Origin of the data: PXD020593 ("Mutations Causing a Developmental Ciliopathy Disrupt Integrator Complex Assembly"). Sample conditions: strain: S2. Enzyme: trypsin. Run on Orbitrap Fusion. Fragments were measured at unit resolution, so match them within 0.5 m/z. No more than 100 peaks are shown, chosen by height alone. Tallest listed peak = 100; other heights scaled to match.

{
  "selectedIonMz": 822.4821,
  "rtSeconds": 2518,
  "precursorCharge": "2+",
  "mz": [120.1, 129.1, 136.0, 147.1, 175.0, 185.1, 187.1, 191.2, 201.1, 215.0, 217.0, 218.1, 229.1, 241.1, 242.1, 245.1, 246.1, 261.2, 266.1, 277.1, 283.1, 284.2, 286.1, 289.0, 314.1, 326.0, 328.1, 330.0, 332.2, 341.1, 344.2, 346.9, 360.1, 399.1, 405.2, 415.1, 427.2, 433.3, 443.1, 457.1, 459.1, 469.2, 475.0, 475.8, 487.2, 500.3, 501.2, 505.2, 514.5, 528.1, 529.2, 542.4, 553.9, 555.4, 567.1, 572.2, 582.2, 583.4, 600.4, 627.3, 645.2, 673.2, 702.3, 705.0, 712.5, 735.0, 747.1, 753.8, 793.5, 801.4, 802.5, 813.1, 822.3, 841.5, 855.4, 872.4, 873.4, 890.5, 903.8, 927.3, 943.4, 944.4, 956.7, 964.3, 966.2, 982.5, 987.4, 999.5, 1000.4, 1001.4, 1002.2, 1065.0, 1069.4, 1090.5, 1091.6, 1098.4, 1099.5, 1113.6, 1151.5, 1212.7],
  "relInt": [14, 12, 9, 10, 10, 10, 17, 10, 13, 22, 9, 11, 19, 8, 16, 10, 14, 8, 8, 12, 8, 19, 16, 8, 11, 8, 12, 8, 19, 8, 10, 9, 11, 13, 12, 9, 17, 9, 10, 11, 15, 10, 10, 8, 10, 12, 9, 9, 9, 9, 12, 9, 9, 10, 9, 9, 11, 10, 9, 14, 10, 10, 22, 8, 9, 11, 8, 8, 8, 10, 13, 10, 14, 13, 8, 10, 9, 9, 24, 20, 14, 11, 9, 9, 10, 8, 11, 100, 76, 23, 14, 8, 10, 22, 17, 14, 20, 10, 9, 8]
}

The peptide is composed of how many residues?
14 amino acid residues.

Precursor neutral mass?
1642.950 Da, where the mass equals 2 times (m/z − 1.00728).

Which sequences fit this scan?
- TLAFLVPMLEILQR 99%

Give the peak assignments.
immonium F	120.1
y1	175.0
a2	187.1
b2	215.0
b3	286.1
a4	405.2
b4-H2O	415.1
b4	433.3
y8^2+	500.3
b5-H2O	528.1
y4	529.2
b6-H2O	627.3
b6	645.2
b8-H2O	855.4
y8	999.5
y8 isotope	1000.4
y9	1098.4

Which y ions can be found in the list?
y1, y4, y8 and y9.

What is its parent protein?
Probable ATP-dependent RNA helicase DDX55 homolog (CG9630, Q9VHU1, Drosophila melanogaster), residues 58 to 71.

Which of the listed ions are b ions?
b2, b3, b4 and b6.

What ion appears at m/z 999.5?
Identity of m/z 999.5: y8 - the last 8 residues (PMLEILQR), charge 1+.